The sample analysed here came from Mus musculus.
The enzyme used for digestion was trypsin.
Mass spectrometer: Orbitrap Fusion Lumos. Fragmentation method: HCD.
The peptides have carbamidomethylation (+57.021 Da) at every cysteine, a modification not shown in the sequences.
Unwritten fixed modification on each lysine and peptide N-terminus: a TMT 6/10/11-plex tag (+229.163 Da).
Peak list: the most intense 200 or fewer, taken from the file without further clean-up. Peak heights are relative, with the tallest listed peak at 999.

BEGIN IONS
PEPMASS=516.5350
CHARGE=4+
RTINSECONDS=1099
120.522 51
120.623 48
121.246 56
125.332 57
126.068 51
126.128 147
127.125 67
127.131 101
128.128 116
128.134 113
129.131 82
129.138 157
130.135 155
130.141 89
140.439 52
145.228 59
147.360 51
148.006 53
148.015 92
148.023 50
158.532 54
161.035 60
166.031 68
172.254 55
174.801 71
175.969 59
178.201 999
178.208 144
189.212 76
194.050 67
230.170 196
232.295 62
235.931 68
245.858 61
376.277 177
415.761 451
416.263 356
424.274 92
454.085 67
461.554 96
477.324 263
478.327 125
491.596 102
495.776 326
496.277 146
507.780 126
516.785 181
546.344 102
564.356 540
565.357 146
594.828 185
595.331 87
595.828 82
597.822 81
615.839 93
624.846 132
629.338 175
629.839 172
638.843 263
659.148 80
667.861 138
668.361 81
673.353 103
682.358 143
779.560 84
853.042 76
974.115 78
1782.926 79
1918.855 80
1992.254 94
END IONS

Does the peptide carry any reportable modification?
No, none to report.

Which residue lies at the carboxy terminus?
Lysine, K.

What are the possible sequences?
1) KQDCPTSSHSTK [0.99]

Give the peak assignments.
y1+ (376.277), y2+ (477.324), y3+ (564.356), b3++ (415.761), b4++ (495.776), b6++ (594.828), y3-H2O+ (546.344), b7-H2O++ (629.338), tag ion (230.170), tag reporter (126.128), tag reporter (127.125), tag reporter (127.131), tag reporter (128.128), tag reporter (128.134), tag reporter (129.131), tag reporter (129.138), tag reporter (130.135), tag reporter (130.141), b3++ M+1 (416.263), y2+ M+1 (478.327), b4++ M+1 (496.277), y3+ M+1 (565.357), b6++ M+1 (595.331), b6++ M+2 (595.828), b7-H2O++ M+1 (629.839)

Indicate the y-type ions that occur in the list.
y1, y2 and y3.